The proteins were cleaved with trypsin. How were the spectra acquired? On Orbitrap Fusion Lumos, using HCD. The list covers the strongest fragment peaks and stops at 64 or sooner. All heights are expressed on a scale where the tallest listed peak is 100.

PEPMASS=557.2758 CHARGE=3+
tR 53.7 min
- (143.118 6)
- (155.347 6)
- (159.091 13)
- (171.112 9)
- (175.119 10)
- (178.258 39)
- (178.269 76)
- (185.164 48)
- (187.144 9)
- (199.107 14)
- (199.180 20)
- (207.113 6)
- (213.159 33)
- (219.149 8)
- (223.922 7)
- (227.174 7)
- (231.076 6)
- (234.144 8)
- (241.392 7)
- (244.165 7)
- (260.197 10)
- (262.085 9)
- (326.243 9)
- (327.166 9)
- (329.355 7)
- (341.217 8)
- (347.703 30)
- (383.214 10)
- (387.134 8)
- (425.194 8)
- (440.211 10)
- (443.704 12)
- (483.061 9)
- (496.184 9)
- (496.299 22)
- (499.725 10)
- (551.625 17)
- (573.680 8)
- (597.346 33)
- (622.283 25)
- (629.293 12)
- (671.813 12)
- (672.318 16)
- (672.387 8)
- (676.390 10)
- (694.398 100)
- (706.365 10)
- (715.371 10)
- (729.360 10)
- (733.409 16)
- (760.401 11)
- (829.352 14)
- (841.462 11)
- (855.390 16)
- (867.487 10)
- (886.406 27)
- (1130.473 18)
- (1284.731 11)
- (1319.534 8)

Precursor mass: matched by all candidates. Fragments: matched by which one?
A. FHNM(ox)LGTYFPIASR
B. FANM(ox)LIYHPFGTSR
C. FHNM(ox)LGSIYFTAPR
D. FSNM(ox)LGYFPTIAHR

(D)
Series b and y, matched ions: 1 for A, 2 for B, 2 for C and 9 for D.

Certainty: confident
Assigned peaks: 694.398 -> y6; 597.346 -> y5; 347.703 -> y6²⁺; 496.299 -> y4; 829.352 -> b7; 841.462 -> y7; 383.214 -> y3; 175.119 -> y1; 676.390 -> y6-H2O; 496.184 -> b4; 207.113 -> a2